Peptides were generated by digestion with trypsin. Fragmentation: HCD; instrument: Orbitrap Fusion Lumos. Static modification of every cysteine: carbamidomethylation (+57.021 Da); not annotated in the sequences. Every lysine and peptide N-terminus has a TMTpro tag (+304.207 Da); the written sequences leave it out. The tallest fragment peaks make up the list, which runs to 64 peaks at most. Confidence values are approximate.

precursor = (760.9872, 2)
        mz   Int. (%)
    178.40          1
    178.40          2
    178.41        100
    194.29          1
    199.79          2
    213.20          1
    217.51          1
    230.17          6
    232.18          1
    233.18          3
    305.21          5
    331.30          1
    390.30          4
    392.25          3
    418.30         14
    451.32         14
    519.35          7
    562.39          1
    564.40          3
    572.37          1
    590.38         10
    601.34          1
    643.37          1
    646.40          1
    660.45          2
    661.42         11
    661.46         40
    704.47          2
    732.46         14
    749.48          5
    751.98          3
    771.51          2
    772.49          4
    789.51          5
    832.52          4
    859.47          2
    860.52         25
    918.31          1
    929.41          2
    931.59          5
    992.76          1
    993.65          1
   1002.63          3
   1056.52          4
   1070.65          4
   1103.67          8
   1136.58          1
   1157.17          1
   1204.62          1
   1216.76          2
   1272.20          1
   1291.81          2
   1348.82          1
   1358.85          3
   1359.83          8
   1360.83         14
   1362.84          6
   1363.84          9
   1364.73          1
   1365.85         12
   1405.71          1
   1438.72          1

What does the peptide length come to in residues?
A total of 9 residues.

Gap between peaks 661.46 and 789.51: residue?
It works out to 128.05, which fits glutamine (Q) (residue mass 128.06).

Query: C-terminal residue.
Lysine (K)

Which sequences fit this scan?
#1 LTAAAQPLK	secure, 99%

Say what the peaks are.
451.32 (y1); 564.40 (y2); 661.46 (y3); 789.51 (y4); 931.59 (y6); 1002.63 (y7); 1103.67 (y8); 418.30 (b1); 519.35 (b2); 590.38 (b3); 661.42 (b4); 732.46 (b5); 860.52 (b6); 1070.65 (b8); 771.51 (y4-H2O); 772.49 (y4-NH3); 572.37 (b3-H2O); 390.30 (a1); 562.39 (a3); 704.47 (a5); 832.52 (a6); 751.98 (precursor-H2O^2); 305.21 (tag ion)

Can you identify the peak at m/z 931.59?
The signal at m/z 931.59 is annotated y6: the last 6 residues (AAQPLK), charge 1+.